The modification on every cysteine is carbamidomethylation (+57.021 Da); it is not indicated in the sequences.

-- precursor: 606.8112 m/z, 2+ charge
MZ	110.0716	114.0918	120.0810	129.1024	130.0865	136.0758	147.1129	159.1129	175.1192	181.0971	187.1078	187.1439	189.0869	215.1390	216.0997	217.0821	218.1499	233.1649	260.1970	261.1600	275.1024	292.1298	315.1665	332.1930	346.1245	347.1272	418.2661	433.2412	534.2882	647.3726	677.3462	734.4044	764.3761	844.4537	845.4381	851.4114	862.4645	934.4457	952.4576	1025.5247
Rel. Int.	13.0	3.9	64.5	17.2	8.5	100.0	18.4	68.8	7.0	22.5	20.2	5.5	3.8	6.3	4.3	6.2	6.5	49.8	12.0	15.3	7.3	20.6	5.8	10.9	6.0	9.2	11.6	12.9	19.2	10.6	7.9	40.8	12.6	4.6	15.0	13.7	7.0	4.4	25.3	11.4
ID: FLTSSSGDGTIK (0.99)
Chemical formula: C52H85N13O20; Monoisotopic mass: 1211.6034 Da; Explained intensity: 37%; Cleavages seen: 7 of 11; Source protein: tRNA (Guanine-N(7)-)-methyltransferase non-catalytic subunit wuho (LOC126912713, A0A9R0EAS1); Protein positions: 183-194; Organism: Spodoptera frugiperda; Residues the ladder does not order: F1-L2, S6-D8, G9-T10
Marked peaks: 120.0810 is imm. F, 129.1024 is y1-H2O, 130.0865 is y1-NH3, 147.1129 is y1, 233.1649 is a2, 260.1970 is y2, 261.1600 is b2, 418.2661 is y4, 677.3462 is y7, 764.3761 is y8, 851.4114 is y9, 934.4457 is y10-H2O, 952.4576 is y10

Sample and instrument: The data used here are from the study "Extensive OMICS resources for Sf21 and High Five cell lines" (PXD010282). The study covers Spodoptera frugiperda and Trichoplusia ni. Conditions of this sample: strain: Sf21; material: cells; extract: tryptic peptides, high pH reversed-phase prefractionated; method: MaxQuant Andromeda peak list, HCD FTMS. Enzyme used for proteolysis: trypsin. Fragments with a clear isotope pattern were recalculated as singly charged ions.